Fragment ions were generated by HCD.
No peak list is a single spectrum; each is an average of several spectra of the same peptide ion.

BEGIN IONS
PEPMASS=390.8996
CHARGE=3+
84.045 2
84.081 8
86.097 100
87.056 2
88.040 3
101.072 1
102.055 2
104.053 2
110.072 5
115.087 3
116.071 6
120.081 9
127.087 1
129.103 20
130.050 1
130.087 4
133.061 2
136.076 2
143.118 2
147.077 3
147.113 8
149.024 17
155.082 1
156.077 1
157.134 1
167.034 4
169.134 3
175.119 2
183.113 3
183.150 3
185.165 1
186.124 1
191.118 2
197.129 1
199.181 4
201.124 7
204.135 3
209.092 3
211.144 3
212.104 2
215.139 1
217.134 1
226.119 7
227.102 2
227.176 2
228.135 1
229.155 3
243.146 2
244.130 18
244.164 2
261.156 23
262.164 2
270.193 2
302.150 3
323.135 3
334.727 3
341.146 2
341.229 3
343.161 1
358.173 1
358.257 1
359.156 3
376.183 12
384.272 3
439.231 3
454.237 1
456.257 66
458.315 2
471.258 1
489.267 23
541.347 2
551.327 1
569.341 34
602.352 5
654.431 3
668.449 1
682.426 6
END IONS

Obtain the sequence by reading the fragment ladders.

With a charge of 3+, the precursor at m/z 390.8996 amounts to 1169.677 Da as a neutral molecule.

y series (read from the C-terminus; start 19.018, water plus a proton):
y1 147.113: +128.095 = K
y2 261.156: +114.043 = N
y3 376.183: +115.027 = D
y4 489.267: +113.084 = L/I
y5 602.352: +113.085 = L/I
MH+ minus the last y ion: 568.33 = a gap, not read here

b ladder, read from the N-terminal end, beginning with a proton (1.007):
b2 270.193: +269.186 = a gap (could be L/I + R, in either order)
b3 341.229: +71.036 = A
b4 456.257: +115.028 = D
b5 569.341: +113.084 = L/I
b6 682.426: +113.085 = L/I

Together the steps give [269.186 Da]ADLLLDNK, with each open stretch written as its mass. Leu and Ile weigh the same, so both are written L.

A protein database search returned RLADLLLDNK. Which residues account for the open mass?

Gap 269.186 -> RL (269.185)
Its calculated mass is 1169.677 Da, and the precursor gives 1169.677.

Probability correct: 0.99
Assigned peaks:
- 84.081: immonium K-NH3
- 86.097: immonium L/I
- 87.056: immonium N
- 88.040: immonium D
- 127.087: b2-NH3++
- 129.103: y1-H2O
- 130.087: y1-NH3
- 147.113: y1
- 199.181: int LL-CO
- 227.176: int LL
- 243.146: y2-H2O
- 244.130: y2-NH3
- 261.156: y2
- 262.164: y2 M+1
- 270.193: b2
- 341.229: b3
- 343.161: int LDN
- 358.173: y3-H2O
- 359.156: y3-NH3
- 376.183: y3
- 439.231: b4-NH3
- 456.257: b4
- 471.258: y4-H2O
- 489.267: y4
- 541.347: a5
- 551.327: b5-H2O
- 569.341: b5
- 602.352: y5
- 654.431: a6
- 682.426: b6